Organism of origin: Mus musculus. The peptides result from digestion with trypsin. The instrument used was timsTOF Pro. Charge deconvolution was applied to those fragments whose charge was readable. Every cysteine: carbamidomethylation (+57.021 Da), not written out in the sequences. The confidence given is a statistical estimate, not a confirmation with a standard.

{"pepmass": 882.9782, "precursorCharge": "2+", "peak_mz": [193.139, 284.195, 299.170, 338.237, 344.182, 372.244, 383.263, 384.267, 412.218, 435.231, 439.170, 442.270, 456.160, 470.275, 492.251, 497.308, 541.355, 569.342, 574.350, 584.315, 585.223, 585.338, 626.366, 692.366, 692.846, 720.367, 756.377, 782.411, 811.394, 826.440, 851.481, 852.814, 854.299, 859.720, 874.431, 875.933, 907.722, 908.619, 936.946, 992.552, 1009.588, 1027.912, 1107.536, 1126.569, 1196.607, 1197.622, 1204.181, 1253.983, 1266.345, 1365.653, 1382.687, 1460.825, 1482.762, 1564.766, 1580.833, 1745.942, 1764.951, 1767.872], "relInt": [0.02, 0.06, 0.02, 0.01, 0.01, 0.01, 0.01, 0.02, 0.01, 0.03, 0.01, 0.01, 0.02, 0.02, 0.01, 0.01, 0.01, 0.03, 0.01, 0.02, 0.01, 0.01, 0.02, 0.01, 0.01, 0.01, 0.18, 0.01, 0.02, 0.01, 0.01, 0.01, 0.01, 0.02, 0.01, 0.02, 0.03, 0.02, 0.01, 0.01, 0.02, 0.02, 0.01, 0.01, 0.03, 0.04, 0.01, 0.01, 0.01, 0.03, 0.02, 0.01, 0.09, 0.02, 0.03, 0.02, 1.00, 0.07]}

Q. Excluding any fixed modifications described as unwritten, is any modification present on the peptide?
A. Nope.

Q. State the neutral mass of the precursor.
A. 1763.942 Da; that is (m/z − 1.00728) times 2.

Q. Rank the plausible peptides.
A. IAVVWGGVNIPHSPYR - near certain

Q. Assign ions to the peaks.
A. precursor at 1764.95, y6 at 756.38, b3 at 284.20, y11 at 1196.61, y14 at 1580.83, y3 at 435.23, y12-17 at 1365.65, b5 at 569.34, b6 at 626.37, b10 at 1009.59, y12 at 1382.69, y8^2 at 492.25, y15^2 at 826.44, b4 at 383.26, b10-17 at 992.55, y14-17^2 at 782.41

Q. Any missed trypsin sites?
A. Count: 0.

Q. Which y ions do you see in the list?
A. y3, y6, y8, y11, y12, y14 and y15.

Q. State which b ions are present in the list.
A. b3, b4, b5, b6 and b10.